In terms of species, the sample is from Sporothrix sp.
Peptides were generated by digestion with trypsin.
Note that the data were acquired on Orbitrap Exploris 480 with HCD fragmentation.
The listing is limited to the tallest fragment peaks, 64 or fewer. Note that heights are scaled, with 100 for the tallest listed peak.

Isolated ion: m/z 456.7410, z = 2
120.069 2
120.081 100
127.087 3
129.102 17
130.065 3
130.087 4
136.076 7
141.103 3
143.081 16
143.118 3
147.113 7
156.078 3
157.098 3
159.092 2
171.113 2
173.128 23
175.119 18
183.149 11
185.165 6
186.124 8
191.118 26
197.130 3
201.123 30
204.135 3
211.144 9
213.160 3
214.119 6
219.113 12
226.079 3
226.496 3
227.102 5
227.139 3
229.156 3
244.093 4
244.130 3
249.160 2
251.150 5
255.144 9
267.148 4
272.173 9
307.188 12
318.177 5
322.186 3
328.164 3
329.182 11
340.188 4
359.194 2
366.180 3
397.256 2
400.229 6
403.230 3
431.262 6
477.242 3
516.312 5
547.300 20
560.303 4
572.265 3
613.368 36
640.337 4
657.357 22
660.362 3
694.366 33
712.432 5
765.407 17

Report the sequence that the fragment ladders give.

For precursor m/z 456.7410 and charge 2+: neutral mass 911.467 Da.

y series (read from the C-terminus; start 19.018, water plus a proton):
y1 175.119: +156.101 = R
y2 272.173: +97.054 = P
y3 400.229: +128.056 = Q
y4 547.300: +147.071 = F
y5 694.366: +147.066 = F
y6 765.407: +71.041 = A
Final y -> MH+: 147.07 = F

b series, N-terminal end first, starting from the mass of a proton (1.007):
b2 219.113: +218.106 = a gap that could be A + F
b3 366.180: +147.067 = F

Spectrum assigned to FAFFQPR (calc. 911.465 Da).

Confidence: 99%
Interpreted peaks: 120.081 [F immonium]; 694.366 [y(5)]; 191.118 [a(2)]; 547.300 [y(4)]; 175.119 [y(1)]; 765.407 [y(6)]; 219.113 [b(2)]; 272.173 [y(2)]; 255.144 [y(2)-NH3]; 400.229 [y(3)]; 366.180 [b(3)]